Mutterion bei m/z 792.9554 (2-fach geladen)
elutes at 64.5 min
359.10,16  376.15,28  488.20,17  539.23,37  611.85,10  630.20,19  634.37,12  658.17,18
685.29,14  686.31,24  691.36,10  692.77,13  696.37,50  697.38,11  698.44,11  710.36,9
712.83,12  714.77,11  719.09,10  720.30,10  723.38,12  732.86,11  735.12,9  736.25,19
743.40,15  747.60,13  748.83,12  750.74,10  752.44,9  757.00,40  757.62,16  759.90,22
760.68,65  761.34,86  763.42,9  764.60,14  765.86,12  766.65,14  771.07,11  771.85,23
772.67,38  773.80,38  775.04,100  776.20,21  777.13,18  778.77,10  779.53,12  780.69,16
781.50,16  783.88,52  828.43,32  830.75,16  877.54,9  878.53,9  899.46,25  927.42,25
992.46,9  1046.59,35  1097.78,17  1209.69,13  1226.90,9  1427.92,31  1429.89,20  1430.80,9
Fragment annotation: 376.15 [y1 +K(tmt)] | 539.23 [y2 +Y] | 686.31 [y3 +F] | 927.42 [y5 +K(ac)A] | 359.10 [b1 +(tmt)-E] | 488.20 [b2 +E] | 658.17 [b4 +GL] | 828.43 [b5 +K(ac)] | 899.46 [b6 +A] | 1046.59 [b7 +F] | 783.88 [precursor-H2O++]
Proposed peptide: (tmt)-EEGLK(ac)AFYK(tmt) - almost certain, 99%
Mods: a TMT 6/10/11-plex tag on the N-terminus, acetylation on K5 and a TMT 6/10/11-plex tag on K9
Chemical formula: C69[13C]8H119N13[15N]2O20
Bond coverage: 7 of 8
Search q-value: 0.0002
Source protein: Solute carrier family 25 member 3 (SLC25A3, Q00325)
Protein positions: 210-218
Taxon: Homo sapiens
Stretches of unproven order: G3-L4

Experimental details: The sample was taken from Homo sapiens. Enzyme: trypsin. The peptide ions were fragmented by CID; the mass spectrometer was Orbitrap Fusion. Fragment m/z values are accurate only to about 0.5.